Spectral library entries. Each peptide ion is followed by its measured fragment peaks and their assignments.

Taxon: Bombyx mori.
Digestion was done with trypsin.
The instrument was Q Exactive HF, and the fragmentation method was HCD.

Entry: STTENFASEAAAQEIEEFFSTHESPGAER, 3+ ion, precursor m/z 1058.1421
* 120.081 : 53 (Imm-F)
* 129.103 : 25
* 136.076 : 48
* 138.055 : 20
* 175.119 : 37 (y1)
* 189.088 : 15 (b2)
* 204.088 : 16
* 231.098 : 20 (internal TE)
* 254.114 : 23
* 272.125 : 37 (b3-H2O)
* 345.140 : 18 (internal TEN)
* 401.167 : 15 (b4-H2O)
* 516.194 : 16 (b5-NH3)
* 529.275 : 49 (y5)
* 616.308 : 51 (y6)
* 680.290 : 33 (b6)
* 745.350 : 29 (y7)
* 882.410 : 38 (y8)
* 983.456 : 24 (y9)
* 995.449 : 15 (y27+++)
* 996.955 : 22 (y17++)
* 1014.997 : 25
* 1032.472 : 48 (y18++)
* 1052.137 : 23 (p-H2O+++)
* 1052.469 : 54 (p-NH3+++)
* 1067.991 : 50 (y19++)
* 1070.489 : 51 (y10)
* 1103.510 : 55 (y20++)
* 1116.514 : 24
* 1168.032 : 36 (y21++)
* 1211.548 : 93 (y22++)
* 1217.558 : 46 (y11)
* 1247.067 : 100 (y23++)
* 1320.600 : 37 (y24++)
* 1364.628 : 34 (y12)
* 1377.623 : 32 (y25++)
* 1493.669 : 35 (y13)
* 1622.713 : 41 (y14)
* 1735.797 : 21 (y15)
* 1864.842 : 16 (y16)
Probability correct: 99%